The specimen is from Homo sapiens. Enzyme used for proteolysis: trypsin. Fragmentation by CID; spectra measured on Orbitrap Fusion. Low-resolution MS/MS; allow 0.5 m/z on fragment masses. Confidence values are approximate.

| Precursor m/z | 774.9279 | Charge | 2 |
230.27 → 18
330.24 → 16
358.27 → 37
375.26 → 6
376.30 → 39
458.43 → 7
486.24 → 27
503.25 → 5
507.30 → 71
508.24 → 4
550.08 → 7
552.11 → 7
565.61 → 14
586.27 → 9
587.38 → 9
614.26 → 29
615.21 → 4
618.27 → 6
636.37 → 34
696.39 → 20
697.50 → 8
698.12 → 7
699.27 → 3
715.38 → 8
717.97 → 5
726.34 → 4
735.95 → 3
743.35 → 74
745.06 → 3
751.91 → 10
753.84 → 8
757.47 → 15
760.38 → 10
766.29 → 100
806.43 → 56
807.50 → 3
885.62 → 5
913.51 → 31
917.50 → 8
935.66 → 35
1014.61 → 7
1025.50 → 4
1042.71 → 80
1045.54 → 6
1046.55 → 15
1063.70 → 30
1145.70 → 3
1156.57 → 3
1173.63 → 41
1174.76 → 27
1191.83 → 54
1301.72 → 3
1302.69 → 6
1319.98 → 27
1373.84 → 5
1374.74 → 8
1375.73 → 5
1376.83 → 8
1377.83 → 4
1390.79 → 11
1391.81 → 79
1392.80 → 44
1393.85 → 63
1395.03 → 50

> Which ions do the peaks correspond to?
- a1, 330.24
- b1, 358.27
- y1, 376.30
- a2, 458.43
- b2, 486.24
- y2, 507.30
- y2 M+1, 508.24
- a3, 586.27
- b3, 614.26
- b3 M+1, 615.21
- y3-18, 618.27
- y3, 636.37
- a4, 715.38
- b4-17, 726.34
- b4, 743.35
- parent-18^2, 766.29
- y4, 806.43
- y4 M+1, 807.50
- b5, 913.51
- y5-18, 917.50
- y5, 935.66
- a6, 1014.61
- b6-17, 1025.50
- b6, 1042.71
- y6-18, 1045.54
- y6-17, 1046.55
- y6, 1063.70
- b7-17, 1156.57
- b7, 1173.63
- b7 M+1, 1174.76
- y7, 1191.83

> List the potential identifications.
1. [TMT6plex]-QQQEK[Acetyl]EMK[TMT6plex] (secure, 99%)

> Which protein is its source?
Apoptotic chromatin condensation inducer in the nucleus (ACIN1, Q9UKV3), residues 355 to 362.

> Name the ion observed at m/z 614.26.
The identity of the m/z 614.26 peak is b3: the first 3 residues (QQQ), charge 1+.

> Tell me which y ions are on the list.
y1, y2, y3, y4, y5, y6 and y7.

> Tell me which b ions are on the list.
b1, b2, b3, b4, b5, b6 and b7.